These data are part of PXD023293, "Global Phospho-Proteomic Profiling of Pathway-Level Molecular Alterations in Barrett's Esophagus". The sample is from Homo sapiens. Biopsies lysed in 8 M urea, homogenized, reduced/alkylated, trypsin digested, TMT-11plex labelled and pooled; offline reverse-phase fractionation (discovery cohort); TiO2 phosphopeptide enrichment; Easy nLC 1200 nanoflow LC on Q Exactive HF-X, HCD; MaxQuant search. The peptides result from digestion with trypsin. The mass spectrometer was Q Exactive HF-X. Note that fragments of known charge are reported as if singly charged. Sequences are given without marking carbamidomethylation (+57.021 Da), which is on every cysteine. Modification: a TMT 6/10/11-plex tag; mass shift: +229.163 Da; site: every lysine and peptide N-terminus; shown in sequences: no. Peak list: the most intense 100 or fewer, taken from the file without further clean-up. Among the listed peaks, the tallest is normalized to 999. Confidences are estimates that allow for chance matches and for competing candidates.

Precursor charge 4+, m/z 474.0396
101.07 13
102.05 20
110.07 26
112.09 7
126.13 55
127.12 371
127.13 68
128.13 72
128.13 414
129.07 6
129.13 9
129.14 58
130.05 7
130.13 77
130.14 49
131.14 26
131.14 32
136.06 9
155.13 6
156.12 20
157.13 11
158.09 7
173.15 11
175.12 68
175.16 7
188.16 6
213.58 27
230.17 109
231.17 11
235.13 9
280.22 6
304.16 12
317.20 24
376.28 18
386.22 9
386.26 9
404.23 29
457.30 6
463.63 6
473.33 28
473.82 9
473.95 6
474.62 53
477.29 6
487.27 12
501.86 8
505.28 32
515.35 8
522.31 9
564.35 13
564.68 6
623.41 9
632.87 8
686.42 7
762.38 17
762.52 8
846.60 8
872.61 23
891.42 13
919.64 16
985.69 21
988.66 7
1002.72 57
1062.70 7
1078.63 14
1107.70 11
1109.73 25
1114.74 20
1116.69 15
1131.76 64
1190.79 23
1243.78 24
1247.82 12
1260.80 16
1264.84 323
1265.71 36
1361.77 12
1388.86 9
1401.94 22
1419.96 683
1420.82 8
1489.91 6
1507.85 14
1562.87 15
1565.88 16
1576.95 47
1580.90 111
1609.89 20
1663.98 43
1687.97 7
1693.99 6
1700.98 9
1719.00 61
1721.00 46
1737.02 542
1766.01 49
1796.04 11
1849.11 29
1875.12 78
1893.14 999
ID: SSTQEEIKKR
Confidence: 90%
Lower-ranked matches: nothing close
Modified residues: only the fixed ones
Formula: C73[13C]12H148N19[15N]3O25
Matched intensity: 53%
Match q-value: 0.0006
Protein: Cofilin-2 (CFL2, Q9Y281)
Residues: 23-32
Species: Homo sapiens
Measured neutral mass: 1892.129 Da
Residues the ladder does not order: I7-K8
Fragment assignments: precursor+ 1893.14; reporter ion 128.13; reporter ion 127.12; cleaved tag 230.17; reporter ion 130.13; reporter ion 128.13; y1+ 175.12; reporter ion 127.13; y5+ 1131.76; reporter ion 129.14; y4+ 1002.72; reporter ion 126.13; reporter ion 130.14; y9+ 1576.95; b3+ 505.28; reporter ion 131.14; b2+ 404.23; reporter ion 131.14; b1+ 317.20; y6-NH3+ 1243.78; y3-NH3+ 872.61; y4-NH3+ 985.69; y5-NH3+ 1114.74; imm(E) 102.05; b5+ 762.38; y6+ 1260.80; imm(Q) 101.07; b6+ 891.42; b8+ 1361.77; b3-H2O+ 487.27; cleaved tag isotope 231.17; reporter ion 129.13; y7+ 1388.86; b2-H2O+ 386.22; y4++ 501.86; y2-NH3+ 515.35; y7-NH3++ 686.42; imm(R-NH3) 112.09; y1-NH3+ 158.09; y7+++ 463.63; y8+ 1489.91; a3+ 477.29